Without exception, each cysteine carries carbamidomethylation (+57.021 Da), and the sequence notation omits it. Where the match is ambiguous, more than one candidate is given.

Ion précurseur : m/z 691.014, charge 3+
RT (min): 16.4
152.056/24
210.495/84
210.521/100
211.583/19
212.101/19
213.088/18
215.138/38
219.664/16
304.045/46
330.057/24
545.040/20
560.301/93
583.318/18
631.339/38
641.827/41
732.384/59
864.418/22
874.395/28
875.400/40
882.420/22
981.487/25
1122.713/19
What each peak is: 560.301 y5, 631.339 y6 +A, 732.384 y7 +T, 882.420 b9, 981.487 b10 +V, 864.418 b9-H2O, 215.138 a2
Top candidate: EIAASHTTAVETQTAPNTTK
Match confidence: 90%
Other contenders: none found
Modified residues: none
Chemical formula: C86H143N25O34
Calculated mass: 2070.0229 Da
Explained intensity: 37%
Cleavages seen: 5 of 19
Observed mass: 2070.020 Da

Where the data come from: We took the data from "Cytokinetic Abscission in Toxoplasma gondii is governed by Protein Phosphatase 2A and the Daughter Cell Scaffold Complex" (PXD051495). Source organism: Toxoplasma gondii. The peptides result from digestion with trypsin. Instrument used: Q Exactive HF.